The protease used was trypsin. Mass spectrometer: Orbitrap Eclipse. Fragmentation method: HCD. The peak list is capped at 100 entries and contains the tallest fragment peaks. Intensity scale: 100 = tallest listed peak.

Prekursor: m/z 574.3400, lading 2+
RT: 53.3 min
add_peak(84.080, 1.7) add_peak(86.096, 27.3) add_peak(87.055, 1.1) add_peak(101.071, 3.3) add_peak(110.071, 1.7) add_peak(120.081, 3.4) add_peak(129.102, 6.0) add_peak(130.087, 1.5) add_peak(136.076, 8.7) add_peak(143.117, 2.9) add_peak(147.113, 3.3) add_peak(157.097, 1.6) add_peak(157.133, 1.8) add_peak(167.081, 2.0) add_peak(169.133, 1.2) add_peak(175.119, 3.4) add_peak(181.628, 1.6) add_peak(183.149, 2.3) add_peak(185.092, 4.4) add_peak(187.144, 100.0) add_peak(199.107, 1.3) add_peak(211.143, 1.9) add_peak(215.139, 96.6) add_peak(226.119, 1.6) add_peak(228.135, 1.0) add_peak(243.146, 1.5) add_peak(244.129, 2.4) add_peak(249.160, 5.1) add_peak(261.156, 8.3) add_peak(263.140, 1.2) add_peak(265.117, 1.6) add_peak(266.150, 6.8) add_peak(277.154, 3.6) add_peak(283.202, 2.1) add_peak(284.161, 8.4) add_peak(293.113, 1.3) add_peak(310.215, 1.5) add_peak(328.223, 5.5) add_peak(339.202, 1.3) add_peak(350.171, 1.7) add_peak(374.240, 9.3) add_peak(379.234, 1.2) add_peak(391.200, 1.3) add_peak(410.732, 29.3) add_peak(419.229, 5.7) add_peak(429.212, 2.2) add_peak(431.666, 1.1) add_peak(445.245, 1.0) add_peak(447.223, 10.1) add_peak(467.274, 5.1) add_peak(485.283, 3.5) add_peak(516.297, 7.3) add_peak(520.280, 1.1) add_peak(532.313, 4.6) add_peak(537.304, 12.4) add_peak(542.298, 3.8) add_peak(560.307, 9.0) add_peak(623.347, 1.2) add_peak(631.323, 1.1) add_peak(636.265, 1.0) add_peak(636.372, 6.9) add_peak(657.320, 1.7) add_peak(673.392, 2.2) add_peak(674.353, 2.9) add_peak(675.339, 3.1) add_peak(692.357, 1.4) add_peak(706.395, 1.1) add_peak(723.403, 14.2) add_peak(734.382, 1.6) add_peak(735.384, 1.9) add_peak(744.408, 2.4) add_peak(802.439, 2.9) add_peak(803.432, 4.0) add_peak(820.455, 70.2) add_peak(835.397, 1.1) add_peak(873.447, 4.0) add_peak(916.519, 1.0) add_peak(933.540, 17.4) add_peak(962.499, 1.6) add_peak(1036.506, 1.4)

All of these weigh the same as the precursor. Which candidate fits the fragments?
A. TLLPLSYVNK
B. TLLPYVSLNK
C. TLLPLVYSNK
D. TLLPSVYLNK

D fits best. Matched b and y ions per candidate: 9 for A, 10 for B, 9 for C and 12 for D.

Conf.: 99%
Assignments: y1+ at 147.113; y2+ at 261.156; y3+ at 374.240; y4+ at 537.304; y5+ at 636.372; y6+ at 723.403; y7+ at 820.455; y7++ at 410.732; y8+ at 933.540; y8++ at 467.274; b2+ at 215.139; b3+ at 328.223; y1-H2O+ at 129.102; y1-NH3+ at 130.087; y2-H2O+ at 243.146; y2-NH3+ at 244.129; y4-NH3+ at 520.280; y7-H2O+ at 802.439; y7-NH3+ at 803.432; y8-NH3+ at 916.519; b3-H2O+ at 310.215; a2+ at 187.144; internal PS-CO at 157.097; internal PS-H2O at 167.081; internal LP-CO at 183.149; internal PS at 185.092; internal LP at 211.143; internal LN at 228.135; internal VY at 263.140; internal PSV-H2O at 266.150; internal PSV at 284.161; internal SVY at 350.171; internal YLN at 391.200; internal PSVY at 447.223; internal PSVYL at 560.307; internal PSVYLN at 674.353; Imm-K-NH3 at 84.080; Imm-L/I at 86.096; Imm-N at 87.055; Imm-Y at 136.076
Probably mixed in: IYEIDPMLR (2+, m/z 575.30): y1+ at 175.119; b2+ at 277.154; y4+ at 516.297; y5+ at 631.323; y6+ at 744.408; y7+ at 873.447